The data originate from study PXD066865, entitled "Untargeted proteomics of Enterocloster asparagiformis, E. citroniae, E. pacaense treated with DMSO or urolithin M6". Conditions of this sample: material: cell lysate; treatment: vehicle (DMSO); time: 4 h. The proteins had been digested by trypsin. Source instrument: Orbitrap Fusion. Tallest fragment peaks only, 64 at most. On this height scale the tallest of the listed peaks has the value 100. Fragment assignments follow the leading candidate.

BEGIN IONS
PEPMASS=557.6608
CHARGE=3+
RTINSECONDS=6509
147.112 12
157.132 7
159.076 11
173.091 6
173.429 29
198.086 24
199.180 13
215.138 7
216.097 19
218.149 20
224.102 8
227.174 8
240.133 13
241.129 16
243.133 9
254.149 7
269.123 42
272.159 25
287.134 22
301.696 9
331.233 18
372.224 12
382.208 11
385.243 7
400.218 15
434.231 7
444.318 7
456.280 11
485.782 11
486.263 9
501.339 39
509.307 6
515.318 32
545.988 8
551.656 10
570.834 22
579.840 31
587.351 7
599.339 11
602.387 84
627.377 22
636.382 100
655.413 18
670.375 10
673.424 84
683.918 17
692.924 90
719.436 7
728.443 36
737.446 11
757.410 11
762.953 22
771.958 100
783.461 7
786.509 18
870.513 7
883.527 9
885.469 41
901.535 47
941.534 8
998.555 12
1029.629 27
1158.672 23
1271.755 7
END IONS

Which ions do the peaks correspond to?
636.382 = y12++; 771.958 = y15++; 692.924 = y13++; 673.424 = y7; 602.387 = y6; 901.535 = y9; 269.123 = b4-H2O; 885.469 = b9; 501.339 = y5; 728.443 = y14++; 515.318 = y10++; 579.840 = y11++; 1029.629 = y10; 272.159 = int SAI; 198.086 = b3-H2O; 1158.672 = y11; 627.377 = y12-H2O++; 570.834 = y11-H2O++; 762.953 = y15-H2O++; 287.134 = b4; 218.149 = y2; 216.097 = b3; 786.509 = y8; 655.413 = y7-H2O; 331.233 = y3; 683.918 = y13-H2O++; 400.218 = b5; 199.180 = int II-CO; 147.112 = y1; 998.555 = b10; 372.224 = a5; 382.208 = b5-H2O; 159.076 = int AS; 551.656 = precursor-H2O+++; 883.527 = y9-H2O; 243.133 = int IE; 301.696 = y6++; 227.174 = int II; 385.243 = y8-NH3++; 1271.755 = y12; 254.149 = int SAI-H2O; 444.318 = y4; 434.231 = b9-H2O++; 719.436 = y14-H2O++; 215.138 = int IE-CO; 173.091 = int AT

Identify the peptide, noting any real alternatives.
GASAIIEKDLATGLLAK
Certainty: confident
Alternatives: none found

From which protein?
Carbamate kinase (ABID13_004129, A0A3E2VQJ2, Enterocloster citroniae), residues 203 to 219; the same sequence is also encoded elsewhere (other genes: 1).

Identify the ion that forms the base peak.
What appears at m/z 636.382 is y12++, namely the last 12 residues (IEKDLATGLLAK), charge 2+.

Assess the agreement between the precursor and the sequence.
Expected m/z 557.6611; deviation -0.5 ppm.

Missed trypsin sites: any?
1 left uncut: after K8.